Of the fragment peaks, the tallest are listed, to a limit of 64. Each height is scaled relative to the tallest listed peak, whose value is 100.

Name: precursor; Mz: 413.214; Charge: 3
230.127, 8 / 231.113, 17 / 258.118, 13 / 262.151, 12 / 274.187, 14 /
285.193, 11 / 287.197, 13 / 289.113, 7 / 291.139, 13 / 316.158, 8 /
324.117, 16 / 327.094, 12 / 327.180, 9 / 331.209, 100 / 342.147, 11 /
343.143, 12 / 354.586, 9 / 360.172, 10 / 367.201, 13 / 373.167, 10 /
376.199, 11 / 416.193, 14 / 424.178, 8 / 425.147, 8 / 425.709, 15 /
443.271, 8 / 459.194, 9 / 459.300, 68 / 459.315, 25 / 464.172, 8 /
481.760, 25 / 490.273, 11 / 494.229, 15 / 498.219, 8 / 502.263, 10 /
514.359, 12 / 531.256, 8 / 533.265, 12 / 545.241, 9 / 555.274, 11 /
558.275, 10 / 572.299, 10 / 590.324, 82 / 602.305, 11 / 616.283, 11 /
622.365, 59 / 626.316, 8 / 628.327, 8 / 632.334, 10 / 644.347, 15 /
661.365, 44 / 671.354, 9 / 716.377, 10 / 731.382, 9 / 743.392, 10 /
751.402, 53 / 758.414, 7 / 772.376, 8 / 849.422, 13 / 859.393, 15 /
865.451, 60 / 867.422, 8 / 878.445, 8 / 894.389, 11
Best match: QFPNEYKGVR
P(correct): 0.99
PTMs: none
Calculated monoisotopic mass: 1236.6251 Da
Intensity explained: 38%
Bonds covered: 7 of 9
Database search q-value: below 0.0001
Source protein: Susd and RagB outer membrane lipoprotein (SAMN05444388_10227, A0A1M5IBB6)
Position in protein: 310-319
Order taken from the database: Q1-F2, V9-R10
Annotation: 274.187 -> y(2), 331.209 -> y(3), 459.300 -> y(4), 622.365 -> y(5), 751.402 -> y(6), 865.451 -> y(7), 481.760 -> y(8)^2+, 616.283 -> b(5), 367.201 -> y(6)-H2O^2+, 285.193 -> internal-KGV

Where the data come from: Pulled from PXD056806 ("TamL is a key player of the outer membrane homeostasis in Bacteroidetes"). The material is from Flavobacterium johnsoniae. Conditions of this sample: medium: CYE medium. Proteins were digested with trypsin. Data acquired on timsTOF Pro.